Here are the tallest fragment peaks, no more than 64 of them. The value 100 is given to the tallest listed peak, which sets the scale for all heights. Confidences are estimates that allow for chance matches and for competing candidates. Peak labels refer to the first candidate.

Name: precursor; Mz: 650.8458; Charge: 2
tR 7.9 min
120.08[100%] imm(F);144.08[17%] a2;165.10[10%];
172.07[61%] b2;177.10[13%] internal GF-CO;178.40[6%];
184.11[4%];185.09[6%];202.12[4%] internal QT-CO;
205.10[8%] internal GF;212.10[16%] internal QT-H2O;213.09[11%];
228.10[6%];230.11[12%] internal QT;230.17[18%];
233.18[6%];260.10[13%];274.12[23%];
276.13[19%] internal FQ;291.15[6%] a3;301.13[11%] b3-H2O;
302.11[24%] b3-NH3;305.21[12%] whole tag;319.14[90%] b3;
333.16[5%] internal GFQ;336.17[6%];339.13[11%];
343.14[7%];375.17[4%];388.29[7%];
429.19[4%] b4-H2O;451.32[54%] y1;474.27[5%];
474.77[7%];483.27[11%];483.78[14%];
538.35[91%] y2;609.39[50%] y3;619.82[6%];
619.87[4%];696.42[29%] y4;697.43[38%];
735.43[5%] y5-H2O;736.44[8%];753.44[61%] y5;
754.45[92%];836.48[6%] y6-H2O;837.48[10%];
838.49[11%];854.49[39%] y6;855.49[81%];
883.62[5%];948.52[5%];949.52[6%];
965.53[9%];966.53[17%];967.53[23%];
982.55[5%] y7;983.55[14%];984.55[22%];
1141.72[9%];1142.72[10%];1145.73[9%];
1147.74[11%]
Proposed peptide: NGFQTGSASK(+304.21) (prob. 99%)
Mods: a TMTpro tag on K10
Chemical formula: C49[13C]7H90N14[15N]2O19
Matched intensity: 57%
Cleavages seen: 8 of 9
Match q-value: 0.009
Organism: Saccharomyces cerevisiae
Precursor neutral mass: 1299.677 Da

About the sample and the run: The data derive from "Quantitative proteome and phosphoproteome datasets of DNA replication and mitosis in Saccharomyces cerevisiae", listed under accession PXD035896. Sampled organism(s): Saccharomyces cerevisiae. Cells harvested by centrifugation, rinsed with 20% TCA, digested, TMT-labelled and multiplexed; proteome and phosphopeptide-enriched fractions analysed on Orbitrap Fusion Lumos and Orbitrap Eclipse. Sample conditions: strain: W303; material: cells; genotype: wild type; medium: YEPD (yeast extract, peptone, glucose); method: TMT isobaric labelling. The digest was prepared with trypsin. Fragmentation was carried out by HCD.